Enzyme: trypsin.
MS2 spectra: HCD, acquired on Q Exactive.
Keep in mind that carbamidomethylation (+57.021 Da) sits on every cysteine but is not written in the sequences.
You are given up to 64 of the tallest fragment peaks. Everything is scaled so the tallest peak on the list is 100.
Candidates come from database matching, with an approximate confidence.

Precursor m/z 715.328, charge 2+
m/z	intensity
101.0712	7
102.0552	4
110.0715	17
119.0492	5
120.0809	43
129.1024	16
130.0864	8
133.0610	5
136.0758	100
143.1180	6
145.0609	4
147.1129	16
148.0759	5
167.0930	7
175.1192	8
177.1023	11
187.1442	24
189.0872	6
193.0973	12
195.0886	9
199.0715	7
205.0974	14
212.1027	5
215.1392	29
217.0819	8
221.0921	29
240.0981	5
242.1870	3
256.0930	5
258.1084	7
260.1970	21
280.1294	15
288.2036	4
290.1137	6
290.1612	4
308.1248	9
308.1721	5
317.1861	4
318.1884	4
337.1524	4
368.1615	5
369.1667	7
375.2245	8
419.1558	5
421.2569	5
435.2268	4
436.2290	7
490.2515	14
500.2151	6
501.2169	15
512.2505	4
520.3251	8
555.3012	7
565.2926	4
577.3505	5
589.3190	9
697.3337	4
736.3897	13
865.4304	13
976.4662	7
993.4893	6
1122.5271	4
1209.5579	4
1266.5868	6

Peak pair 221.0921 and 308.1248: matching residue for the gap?
The gap equals 87.0327 and corresponds to serine (S), which has a residue mass of 87.0320.

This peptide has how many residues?
It contains 12 residues.

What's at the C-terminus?
K = lysine.

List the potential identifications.
YGSEQEFVDDLK, probability 99%

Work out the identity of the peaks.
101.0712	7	imm(Q)
102.0552	4	imm(E)
110.0715	17	unassigned
119.0492	5	unassigned
120.0809	43	imm(F)
129.1024	16	y1-H2O
130.0864	8	y1-NH3
133.0610	5	unassigned
136.0758	100	imm(Y)
143.1180	6	unassigned
145.0609	4	int(GS)
147.1129	16	y1
148.0759	5	unassigned
167.0930	7	unassigned
175.1192	8	unassigned
177.1023	11	unassigned
187.1442	24	unassigned
189.0872	6	int(SE-CO)
193.0973	12	a2
195.0886	9	unassigned
199.0715	7	int(SE-H2O)
205.0974	14	unassigned
212.1027	5	unassigned
215.1392	29	unassigned
217.0819	8	int(SE)
221.0921	29	b2
240.0981	5	int(EQ-H2O)
242.1870	3	y2-H2O
256.0930	5	unassigned
258.1084	7	int(EQ)
260.1970	21	y2
280.1294	15	a3
288.2036	4	unassigned
290.1137	6	b3-H2O
290.1612	4	unassigned
308.1248	9	b3
308.1721	5	unassigned
317.1861	4	unassigned
318.1884	4	unassigned
337.1524	4	unassigned
368.1615	5	unassigned
369.1667	7	unassigned
375.2245	8	y3
419.1558	5	b4-H2O
421.2569	5	unassigned
435.2268	4	unassigned
436.2290	7	unassigned
490.2515	14	y4
500.2151	6	unassigned
501.2169	15	unassigned
512.2505	4	unassigned
520.3251	8	unassigned
555.3012	7	unassigned
565.2926	4	unassigned
577.3505	5	unassigned
589.3190	9	y5
697.3337	4	unassigned
736.3897	13	y6
865.4304	13	y7
976.4662	7	y8-NH3
993.4893	6	y8
1122.5271	4	y9
1209.5579	4	y10
1266.5868	6	y11

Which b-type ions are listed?
b2 and b3.